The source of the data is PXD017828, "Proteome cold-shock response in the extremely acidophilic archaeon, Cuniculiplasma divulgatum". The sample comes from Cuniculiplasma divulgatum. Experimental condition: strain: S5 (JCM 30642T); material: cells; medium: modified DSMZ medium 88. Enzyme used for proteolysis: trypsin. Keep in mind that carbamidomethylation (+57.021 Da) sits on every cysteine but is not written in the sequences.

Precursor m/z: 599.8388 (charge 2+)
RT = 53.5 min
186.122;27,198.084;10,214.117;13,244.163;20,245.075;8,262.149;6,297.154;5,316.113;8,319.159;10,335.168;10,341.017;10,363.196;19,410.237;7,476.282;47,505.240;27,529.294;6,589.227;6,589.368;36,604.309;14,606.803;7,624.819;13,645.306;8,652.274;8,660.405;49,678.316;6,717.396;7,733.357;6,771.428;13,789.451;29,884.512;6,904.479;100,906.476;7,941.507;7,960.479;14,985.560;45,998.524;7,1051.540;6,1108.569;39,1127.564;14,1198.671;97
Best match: NVTIIEGIDPK
Assignment confidence: confident, 99%
Molecular formula: C53H91N13O18; Calculated mass: 1197.6605 Da; Bonds covered: 5 of 10; Protein: Protein translation factor SUI1 homolog (CPM_1562, A0A1N5W0X5); Location: 38-48; Organism: Cuniculiplasma divulgatum; Measured neutral mass: 1197.663 Da
Fragment assignments:
m/z 244.163: y2
m/z 529.294: y5
m/z 771.428: y7
m/z 884.512: y8
m/z 985.560: y9
m/z 214.117: b2
m/z 297.154: b3-H2O
m/z 410.237: b4-H2O
m/z 186.122: a2
m/z 1198.671: precursor